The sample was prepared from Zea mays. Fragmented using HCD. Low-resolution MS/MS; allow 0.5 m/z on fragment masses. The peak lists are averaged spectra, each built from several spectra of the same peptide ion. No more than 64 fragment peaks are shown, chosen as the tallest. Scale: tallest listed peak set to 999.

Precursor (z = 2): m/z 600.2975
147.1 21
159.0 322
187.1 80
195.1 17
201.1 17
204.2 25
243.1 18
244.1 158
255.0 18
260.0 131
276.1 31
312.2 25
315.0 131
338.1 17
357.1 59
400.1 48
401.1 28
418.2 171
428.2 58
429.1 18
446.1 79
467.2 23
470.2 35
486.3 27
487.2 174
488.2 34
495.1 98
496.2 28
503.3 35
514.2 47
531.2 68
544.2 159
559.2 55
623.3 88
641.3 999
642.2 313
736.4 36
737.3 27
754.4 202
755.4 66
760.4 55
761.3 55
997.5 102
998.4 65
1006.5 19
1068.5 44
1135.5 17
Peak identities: 147.1 is y_1, 276.1 is y_2, 487.2 is y_4, 544.2 is y_5, 641.3 is y_6, 754.4 is y_7, 997.5 is y_9, 1068.5 is y_10, 260.0 is b_3, 446.1 is b_4, 559.2 is b_5, 470.2 is y_4-NH3, 623.3 is y_6-H2O, 312.2 is y_6-H2O²⁺, 736.4 is y_7-H2O, 428.2 is b_4-H2O, 418.2 is a_4, 531.2 is a_5, 159.0 is immonium W, 488.2 is y_4 iso1, 642.2 is y_6 iso1, 755.4 is y_7 iso1, 998.4 is y_9 iso1
Best match: MAGWLPGPNEK
Match confidence: very high
Lower-ranked matches: none close
Modified residues: none
Chemical formula: C54H82N14O15S
Theoretical neutral mass: 1198.5805 Da